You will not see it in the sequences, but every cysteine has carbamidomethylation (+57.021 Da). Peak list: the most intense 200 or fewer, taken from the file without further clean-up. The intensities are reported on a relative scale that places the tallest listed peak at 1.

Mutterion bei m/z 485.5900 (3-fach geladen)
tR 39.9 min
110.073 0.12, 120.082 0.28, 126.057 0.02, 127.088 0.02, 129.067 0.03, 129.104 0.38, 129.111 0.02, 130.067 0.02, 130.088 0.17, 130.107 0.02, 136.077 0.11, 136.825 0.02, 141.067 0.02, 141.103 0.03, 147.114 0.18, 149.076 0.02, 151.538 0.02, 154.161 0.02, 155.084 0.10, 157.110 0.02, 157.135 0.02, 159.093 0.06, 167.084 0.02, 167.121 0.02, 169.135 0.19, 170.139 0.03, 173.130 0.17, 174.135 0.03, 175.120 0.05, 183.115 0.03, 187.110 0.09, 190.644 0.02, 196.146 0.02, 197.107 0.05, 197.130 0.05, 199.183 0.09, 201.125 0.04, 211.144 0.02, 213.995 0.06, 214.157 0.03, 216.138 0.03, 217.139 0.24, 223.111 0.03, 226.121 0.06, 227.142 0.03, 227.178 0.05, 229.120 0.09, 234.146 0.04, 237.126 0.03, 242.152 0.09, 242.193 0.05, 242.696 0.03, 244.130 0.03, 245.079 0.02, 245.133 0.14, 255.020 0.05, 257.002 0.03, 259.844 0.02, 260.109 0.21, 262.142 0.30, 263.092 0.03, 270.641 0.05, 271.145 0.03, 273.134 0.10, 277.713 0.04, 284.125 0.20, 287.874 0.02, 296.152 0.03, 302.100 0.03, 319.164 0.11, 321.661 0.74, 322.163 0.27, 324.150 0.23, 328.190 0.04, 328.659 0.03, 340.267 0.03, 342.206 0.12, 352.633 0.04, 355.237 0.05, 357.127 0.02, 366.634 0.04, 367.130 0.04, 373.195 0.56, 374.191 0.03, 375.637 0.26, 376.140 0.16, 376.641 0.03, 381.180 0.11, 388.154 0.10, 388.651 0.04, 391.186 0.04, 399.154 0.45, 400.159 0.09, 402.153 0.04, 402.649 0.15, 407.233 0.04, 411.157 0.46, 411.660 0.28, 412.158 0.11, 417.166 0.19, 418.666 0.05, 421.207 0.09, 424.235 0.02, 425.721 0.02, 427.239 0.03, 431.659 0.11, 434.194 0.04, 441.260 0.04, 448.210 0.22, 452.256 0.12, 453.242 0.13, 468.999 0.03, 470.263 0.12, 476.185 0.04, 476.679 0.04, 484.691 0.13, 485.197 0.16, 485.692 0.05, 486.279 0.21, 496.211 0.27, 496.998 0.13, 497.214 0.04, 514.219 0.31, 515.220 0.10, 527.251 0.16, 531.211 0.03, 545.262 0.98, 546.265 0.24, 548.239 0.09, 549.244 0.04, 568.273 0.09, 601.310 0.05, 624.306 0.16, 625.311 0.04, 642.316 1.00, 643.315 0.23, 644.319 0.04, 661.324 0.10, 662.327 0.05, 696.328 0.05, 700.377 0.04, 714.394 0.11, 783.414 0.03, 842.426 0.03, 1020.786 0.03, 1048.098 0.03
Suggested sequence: IMQLLDVPPGEDK
Posterior probability: 90%
Also possible: none close
Chemical formula: C64H107N15O21S
Precursor mass error: -0.3 ppm
Species: Homo sapiens
Measured neutral mass: 1453.748 Da
Order not shown by the fragments: I1-M2, L4-D6
Interpreted peaks:
mz,ion
642.316,y6
545.262,y5
321.661,y6(2+)
373.195,b3
399.154,int(PGED)
129.104,y1-18
262.142,y2
322.163,y6(2+) M+1
496.211,int(PPGED)
546.265,y5 M+1
217.139,a2
643.315,y6 M+1
448.210,y4
486.279,int(MQLL)
284.125,int(PGE)
147.114,y1
130.088,y1-17
624.306,y6-18
527.251,y5-18
245.133,b2
470.263,int(QLLD)
342.206,int(LLD)
714.394,b6
381.180,int(PPGE)
273.134,y5(2+)
400.159,int(PGED) M+1
355.237,int(QLL)
625.311,y6-18 M+1
644.319,y6 M+2
497.214,int(PPGED) M+1
328.190,int(LDV)
391.186,y3
302.100,int(GED)
244.130,y2-18

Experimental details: The sample was taken from Homo sapiens. Protein digestion was performed with trypsin. Spectra were acquired by HCD fragmentation.